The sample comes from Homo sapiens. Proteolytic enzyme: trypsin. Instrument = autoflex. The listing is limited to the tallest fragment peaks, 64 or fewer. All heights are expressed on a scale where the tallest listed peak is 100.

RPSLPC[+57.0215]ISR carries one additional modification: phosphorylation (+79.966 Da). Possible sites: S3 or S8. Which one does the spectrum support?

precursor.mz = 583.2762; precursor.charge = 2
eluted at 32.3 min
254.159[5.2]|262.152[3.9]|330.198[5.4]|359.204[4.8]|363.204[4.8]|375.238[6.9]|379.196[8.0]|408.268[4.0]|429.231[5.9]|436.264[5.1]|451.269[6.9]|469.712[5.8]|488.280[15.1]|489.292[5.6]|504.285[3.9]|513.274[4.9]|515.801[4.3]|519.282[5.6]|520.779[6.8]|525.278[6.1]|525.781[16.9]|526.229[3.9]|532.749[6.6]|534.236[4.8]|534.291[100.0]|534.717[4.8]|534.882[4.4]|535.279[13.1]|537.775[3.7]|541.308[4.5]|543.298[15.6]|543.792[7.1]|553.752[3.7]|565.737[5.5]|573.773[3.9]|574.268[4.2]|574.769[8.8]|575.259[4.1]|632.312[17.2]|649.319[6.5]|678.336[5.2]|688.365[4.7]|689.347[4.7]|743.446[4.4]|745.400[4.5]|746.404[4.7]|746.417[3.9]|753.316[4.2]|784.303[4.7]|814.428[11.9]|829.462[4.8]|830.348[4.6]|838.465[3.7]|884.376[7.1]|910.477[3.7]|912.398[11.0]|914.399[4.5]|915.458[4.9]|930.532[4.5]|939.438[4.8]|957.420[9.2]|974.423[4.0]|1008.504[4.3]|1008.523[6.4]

RPS[+79.9663]LPC[+57.0215]ISR, modified at S3. The evidence from y3 at 375.238, b4 at 534.236 and y5 at 632.312 fits S3 and not S8.

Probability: 90%
Alternatives: PRS[+79.9663]LPC[+57.0215]ISR, probability 5%
Marked peaks (top candidate): b2 (254.16) | y2 (262.15) | y3 (375.24) | b4-H3PO4 (436.26) | b4 (534.24) | precursor-H3PO4++ (534.29) | precursor-H2O++ (574.27) | precursor-NH3++ (574.77) | y5 (632.31) | y6 (745.40) | y7-H3PO4 (814.43) | y7 (912.40) | b8-NH3 (974.42)